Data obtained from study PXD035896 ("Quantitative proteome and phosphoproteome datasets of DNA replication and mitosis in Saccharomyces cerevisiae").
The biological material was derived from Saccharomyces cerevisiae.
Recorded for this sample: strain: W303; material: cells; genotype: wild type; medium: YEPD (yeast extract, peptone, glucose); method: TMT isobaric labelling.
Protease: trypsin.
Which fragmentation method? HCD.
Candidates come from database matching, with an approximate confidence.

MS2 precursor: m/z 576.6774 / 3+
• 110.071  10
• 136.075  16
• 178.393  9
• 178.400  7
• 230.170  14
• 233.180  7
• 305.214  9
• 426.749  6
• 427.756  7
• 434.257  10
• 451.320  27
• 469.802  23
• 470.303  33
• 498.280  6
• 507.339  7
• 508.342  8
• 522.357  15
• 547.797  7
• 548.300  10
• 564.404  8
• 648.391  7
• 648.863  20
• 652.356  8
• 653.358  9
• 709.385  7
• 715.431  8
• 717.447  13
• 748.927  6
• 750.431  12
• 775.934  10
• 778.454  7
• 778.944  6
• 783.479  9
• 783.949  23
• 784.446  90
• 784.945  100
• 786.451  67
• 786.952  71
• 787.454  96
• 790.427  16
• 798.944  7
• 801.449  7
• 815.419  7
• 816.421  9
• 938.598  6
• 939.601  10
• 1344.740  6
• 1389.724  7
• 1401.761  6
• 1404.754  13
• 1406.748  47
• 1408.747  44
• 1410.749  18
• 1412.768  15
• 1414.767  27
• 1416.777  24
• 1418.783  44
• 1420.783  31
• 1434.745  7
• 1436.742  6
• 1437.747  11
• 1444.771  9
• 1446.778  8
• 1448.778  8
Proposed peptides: none found
Precursor neutral mass: 1727.010 Da